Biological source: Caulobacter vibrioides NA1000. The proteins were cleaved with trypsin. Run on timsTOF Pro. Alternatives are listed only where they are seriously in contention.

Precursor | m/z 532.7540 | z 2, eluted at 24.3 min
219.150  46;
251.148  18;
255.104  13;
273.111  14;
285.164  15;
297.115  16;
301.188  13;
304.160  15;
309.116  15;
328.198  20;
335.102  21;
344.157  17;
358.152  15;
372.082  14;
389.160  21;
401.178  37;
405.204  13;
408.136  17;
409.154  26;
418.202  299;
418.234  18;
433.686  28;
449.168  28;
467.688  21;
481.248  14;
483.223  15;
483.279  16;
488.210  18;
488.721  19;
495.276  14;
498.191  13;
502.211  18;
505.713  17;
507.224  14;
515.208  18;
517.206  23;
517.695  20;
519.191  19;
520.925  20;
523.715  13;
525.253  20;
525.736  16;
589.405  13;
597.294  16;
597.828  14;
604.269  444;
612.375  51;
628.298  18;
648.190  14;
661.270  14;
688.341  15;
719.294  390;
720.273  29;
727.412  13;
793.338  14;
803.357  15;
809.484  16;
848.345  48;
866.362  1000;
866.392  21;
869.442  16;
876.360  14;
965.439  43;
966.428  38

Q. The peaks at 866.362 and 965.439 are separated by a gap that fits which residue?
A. For a gap of 99.077, the match is valine (V), with residue mass 99.068.

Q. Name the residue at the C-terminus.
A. Arginine (R).

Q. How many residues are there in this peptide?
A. 10 amino acid residues.

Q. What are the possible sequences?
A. VVFDADGADR (confidence 0.99)

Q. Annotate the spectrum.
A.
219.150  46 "unassigned";
251.148  18 "unassigned";
255.104  13 "unassigned";
273.111  14 "unassigned";
285.164  15 "unassigned";
297.115  16 "unassigned";
301.188  13 "unassigned";
304.160  15 "unassigned";
309.116  15 "unassigned";
328.198  20 "b3-H2O";
335.102  21 "unassigned";
344.157  17 "y3-NH3";
358.152  15 "unassigned";
372.082  14 "unassigned";
389.160  21 "unassigned";
401.178  37 "y4-NH3";
405.204  13 "unassigned";
408.136  17 "unassigned";
409.154  26 "unassigned";
418.202  299 "y4";
418.234  18 "unassigned";
433.686  28 "y8²⁺";
449.168  28 "internal-FDAD";
467.688  21 "unassigned";
481.248  14 "unassigned";
483.223  15 "y9²⁺";
483.279  16 "unassigned";
488.210  18 "unassigned";
488.721  19 "unassigned";
495.276  14 "unassigned";
498.191  13 "unassigned";
502.211  18 "unassigned";
505.713  17 "unassigned";
507.224  14 "unassigned";
515.208  18 "unassigned";
517.206  23 "unassigned";
517.695  20 "unassigned";
519.191  19 "unassigned";
520.925  20 "unassigned";
523.715  13 "unassigned";
525.253  20 "unassigned";
525.736  16 "unassigned";
589.405  13 "unassigned";
597.294  16 "unassigned";
597.828  14 "unassigned";
604.269  444 "y6";
612.375  51 "unassigned";
628.298  18 "unassigned";
648.190  14 "unassigned";
661.270  14 "unassigned";
688.341  15 "unassigned";
719.294  390 "y7";
720.273  29 "unassigned";
727.412  13 "unassigned";
793.338  14 "unassigned";
803.357  15 "unassigned";
809.484  16 "unassigned";
848.345  48 "y8-H2O";
866.362  1000 "y8";
866.392  21 "unassigned";
869.442  16 "unassigned";
876.360  14 "unassigned";
965.439  43 "y9";
966.428  38 "unassigned"